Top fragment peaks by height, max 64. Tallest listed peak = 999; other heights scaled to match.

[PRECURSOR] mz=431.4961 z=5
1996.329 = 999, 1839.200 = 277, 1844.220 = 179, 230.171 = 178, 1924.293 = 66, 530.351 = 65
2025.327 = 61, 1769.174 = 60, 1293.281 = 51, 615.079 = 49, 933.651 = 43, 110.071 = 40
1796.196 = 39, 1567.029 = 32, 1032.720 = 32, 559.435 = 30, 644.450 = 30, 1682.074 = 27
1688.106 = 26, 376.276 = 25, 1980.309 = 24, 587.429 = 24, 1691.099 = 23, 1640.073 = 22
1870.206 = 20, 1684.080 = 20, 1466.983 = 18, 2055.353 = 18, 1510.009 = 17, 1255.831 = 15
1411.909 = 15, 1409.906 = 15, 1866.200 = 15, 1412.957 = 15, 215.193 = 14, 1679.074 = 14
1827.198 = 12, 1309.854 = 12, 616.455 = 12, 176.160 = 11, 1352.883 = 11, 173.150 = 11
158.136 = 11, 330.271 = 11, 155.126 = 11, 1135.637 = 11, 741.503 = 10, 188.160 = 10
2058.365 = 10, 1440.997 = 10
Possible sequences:
  (tmt)-K(tmt)GPPAK(tmt)K(tmt)PGK(tmt) (confidence 90%)
Modifications: a TMT 6/10/11-plex tag on the N-terminus, a TMT 6/10/11-plex tag on K1, a TMT 6/10/11-plex tag on K6, a TMT 6/10/11-plex tag on K7 and a TMT 6/10/11-plex tag on K10; Elemental formula: C86[13C]20H182N19[15N]5O21; Calculated mass: 2152.4434 Da; Mass error: +0.3 ppm; Matched intensity: 16%; Bond coverage: 5 of 9; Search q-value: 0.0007; Source protein: Tyrosine-protein kinase BAZ1B (BAZ1B, Q9UIG0); Residues the ladder does not order: P4-K7, P8-G9
Annotation:
whole tag: 230.171
y_1: 376.276
y_3: 530.351
a_1: 559.435
b_1: 587.429
a_2: 616.455
b_2: 644.450
b_3: 741.503
y_7: 1412.957
y_8: 1510.009
y_9: 1567.029

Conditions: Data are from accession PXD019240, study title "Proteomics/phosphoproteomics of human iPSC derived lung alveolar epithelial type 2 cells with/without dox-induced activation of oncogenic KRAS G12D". Source organism: Homo sapiens. Recorded for this sample: strain: iPSC line with NKX2-1 GFP and SFTPC tdTomato reporters; material: iPSC-derived alveolar epithelial type 2 cells; genotype: doxycycline-inducible KRAS G12D in AAVS1; extract: whole proteome; tmt mix: doxycycline vs vehicle. Digestion of the proteins employed trypsin. Data were collected on Q Exactive HF-X. These are deconvoluted peaks, so an ion of higher charge, the precursor included, can appear at its 1+ m/z.